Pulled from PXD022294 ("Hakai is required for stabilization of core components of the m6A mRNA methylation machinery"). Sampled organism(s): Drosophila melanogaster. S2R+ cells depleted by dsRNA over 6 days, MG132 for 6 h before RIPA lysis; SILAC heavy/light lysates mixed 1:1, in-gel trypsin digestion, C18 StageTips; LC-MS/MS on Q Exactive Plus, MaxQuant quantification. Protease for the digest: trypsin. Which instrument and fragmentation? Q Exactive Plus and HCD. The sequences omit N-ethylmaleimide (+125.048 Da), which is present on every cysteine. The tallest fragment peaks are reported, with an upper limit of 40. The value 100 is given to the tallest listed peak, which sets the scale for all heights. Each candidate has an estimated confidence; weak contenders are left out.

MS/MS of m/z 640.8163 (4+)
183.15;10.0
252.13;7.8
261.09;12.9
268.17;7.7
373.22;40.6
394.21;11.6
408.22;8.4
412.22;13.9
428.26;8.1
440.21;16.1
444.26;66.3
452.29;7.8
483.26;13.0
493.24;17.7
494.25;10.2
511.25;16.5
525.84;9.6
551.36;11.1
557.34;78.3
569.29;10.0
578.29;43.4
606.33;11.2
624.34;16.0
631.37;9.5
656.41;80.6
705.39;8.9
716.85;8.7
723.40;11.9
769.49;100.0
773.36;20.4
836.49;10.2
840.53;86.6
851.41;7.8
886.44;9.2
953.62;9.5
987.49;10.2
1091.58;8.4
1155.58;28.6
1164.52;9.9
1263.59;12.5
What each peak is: 773.36 [y6]; 886.44 [y7]; 987.49 [y8]; 494.25 [y8(2+)]; 1155.58 [y10]; 578.29 [y10(2+)]; 1091.58 [y10-CH4SO]; 569.29 [y10-H2O(2+)]
Plausible peptides:
- AAMEEFAAIKDEVPATIM[Oxidation]DNHLK (prob. 60%)